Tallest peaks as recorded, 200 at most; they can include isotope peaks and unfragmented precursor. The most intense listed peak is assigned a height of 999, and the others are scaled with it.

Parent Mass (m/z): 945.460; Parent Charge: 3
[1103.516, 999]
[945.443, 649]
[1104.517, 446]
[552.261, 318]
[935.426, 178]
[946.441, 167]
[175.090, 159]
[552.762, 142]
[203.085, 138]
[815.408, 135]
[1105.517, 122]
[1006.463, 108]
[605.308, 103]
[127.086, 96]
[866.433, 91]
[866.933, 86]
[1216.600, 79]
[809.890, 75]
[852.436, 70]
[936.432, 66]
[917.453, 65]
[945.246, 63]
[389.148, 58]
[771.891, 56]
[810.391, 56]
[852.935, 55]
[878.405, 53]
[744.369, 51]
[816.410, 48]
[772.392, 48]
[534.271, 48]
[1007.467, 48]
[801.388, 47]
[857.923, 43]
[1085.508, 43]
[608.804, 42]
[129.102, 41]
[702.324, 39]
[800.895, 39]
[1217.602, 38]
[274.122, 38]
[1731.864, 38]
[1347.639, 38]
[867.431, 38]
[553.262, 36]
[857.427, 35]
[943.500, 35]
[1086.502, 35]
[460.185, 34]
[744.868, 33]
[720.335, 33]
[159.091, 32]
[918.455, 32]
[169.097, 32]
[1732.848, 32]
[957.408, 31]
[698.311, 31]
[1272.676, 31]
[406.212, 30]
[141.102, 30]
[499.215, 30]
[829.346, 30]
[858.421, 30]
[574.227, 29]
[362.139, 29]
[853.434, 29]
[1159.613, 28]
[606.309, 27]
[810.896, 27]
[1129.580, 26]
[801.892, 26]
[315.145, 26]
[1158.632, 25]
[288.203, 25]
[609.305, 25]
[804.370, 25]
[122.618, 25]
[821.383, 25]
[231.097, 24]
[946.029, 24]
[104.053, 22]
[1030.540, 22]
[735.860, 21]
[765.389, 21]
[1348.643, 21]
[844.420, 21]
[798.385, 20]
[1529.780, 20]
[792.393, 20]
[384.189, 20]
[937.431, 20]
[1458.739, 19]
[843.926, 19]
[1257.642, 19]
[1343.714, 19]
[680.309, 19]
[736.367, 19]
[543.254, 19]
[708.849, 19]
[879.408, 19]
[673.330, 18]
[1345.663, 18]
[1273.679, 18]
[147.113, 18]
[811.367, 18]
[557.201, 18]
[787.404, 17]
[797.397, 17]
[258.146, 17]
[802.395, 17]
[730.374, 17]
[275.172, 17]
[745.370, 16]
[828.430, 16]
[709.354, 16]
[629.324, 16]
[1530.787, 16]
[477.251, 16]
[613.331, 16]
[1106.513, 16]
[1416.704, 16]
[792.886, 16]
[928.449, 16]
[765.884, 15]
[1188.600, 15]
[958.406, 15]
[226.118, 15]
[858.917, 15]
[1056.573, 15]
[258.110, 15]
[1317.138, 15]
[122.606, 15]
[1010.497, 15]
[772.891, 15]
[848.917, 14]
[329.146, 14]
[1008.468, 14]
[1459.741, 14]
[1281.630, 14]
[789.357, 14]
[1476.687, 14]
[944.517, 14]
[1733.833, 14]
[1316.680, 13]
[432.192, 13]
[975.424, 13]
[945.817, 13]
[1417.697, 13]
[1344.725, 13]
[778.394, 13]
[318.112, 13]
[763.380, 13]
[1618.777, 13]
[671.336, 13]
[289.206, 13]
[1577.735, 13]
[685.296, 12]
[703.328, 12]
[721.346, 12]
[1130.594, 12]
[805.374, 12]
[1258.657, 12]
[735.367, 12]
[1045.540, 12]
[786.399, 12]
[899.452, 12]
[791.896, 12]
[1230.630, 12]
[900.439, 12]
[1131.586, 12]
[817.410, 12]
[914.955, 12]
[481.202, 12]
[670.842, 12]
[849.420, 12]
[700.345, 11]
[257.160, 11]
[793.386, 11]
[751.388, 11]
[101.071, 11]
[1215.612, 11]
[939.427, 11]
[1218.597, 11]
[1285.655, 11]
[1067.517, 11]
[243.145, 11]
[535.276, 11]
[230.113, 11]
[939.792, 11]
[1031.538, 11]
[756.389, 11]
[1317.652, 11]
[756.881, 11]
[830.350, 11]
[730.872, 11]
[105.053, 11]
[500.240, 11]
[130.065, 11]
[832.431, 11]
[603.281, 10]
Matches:
#1 AMADANKIKWQTEMLPAGGTDAGAMQK, secure, 99%
PTMs: none
Molecular formula: C120H196N34O39S3
Backbone bonds with an ion: 25 of 26
Precursor neutral mass: 2833.358 Da
Fragment assignments:
mz,ion
147.113,y1
275.172,y2
406.212,y3
477.251,y4
534.271,y5
605.308,y6
720.335,y7
821.383,y8
878.405,y9
935.426,y10
1006.463,y11
1103.516,y12
552.261,y12++
1216.600,y13
608.804,y13++
1347.639,y14
1476.687,y15
1577.735,y16
203.085,b2
274.122,b3
389.148,b4
460.185,b5
574.227,b6
702.324,b7
815.408,b8
943.500,b9
1129.580,b10
1257.642,b11
629.324,b11++
744.369,b13++
1618.777,b14
809.890,b14++
1731.864,b15
866.433,b15++
914.955,b16++
129.102,y1-H2O
257.160,y2-H2O
258.146,y2-NH3
1085.508,y12-H2O
543.254,y12-H2O++
557.201,b6-NH3
685.296,b7-NH3
797.397,b8-H2O
798.385,b8-NH3
670.842,b12-H2O++
671.336,b12-NH3++
735.367,b13-H2O++
735.860,b13-NH3++
857.427,b15-H2O++
857.923,b15-NH3++
175.090,a2
432.192,a5
939.792,parent-NH3+++
141.102,int PA-CO
169.097,int PA
226.118,int PAG
230.113,int QT
231.097,int TE
243.145,int NK
258.110,int ADA
315.145,int WQ
318.112,int MAD
362.139,int TEM
384.189,int PAGGT
499.215,int PAGGTD
101.071,Imm-Q
104.053,Imm-M
159.091,Imm-W
535.276,y5 iso1
552.762,y12++ iso1
553.262,y12++ iso2
606.309,y6 iso1
609.305,y13++ iso1
703.328,b7 iso1
736.367,b13-NH3++ iso1
744.868,b13++ iso1
745.370,b13++ iso2
810.391,b14++ iso1
810.896,b14++ iso2
816.410,b8 iso1
817.410,b8 iso2
858.421,b15-NH3++ iso1
858.917,b15-NH3++ iso2
866.933,b15++ iso1
867.431,b15++ iso2
879.408,y9 iso1
936.432,y10 iso1
937.431,y10 iso2
1007.467,y11 iso1
1008.468,y11 iso2
1086.502,y12-H2O iso1
1104.517,y12 iso1
1105.517,y12 iso2
1106.513,y12 iso3
1217.602,y13 iso1
1218.597,y13 iso2
1258.657,b11 iso1
1348.643,y14 iso1

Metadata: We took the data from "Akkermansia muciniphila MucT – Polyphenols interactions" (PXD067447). The sample was taken from Akkermansia muciniphila ATCC BAA-835. The proteins were cleaved with trypsin. Spectra were acquired by HCD fragmentation; the instrument was Orbitrap Exploris 480.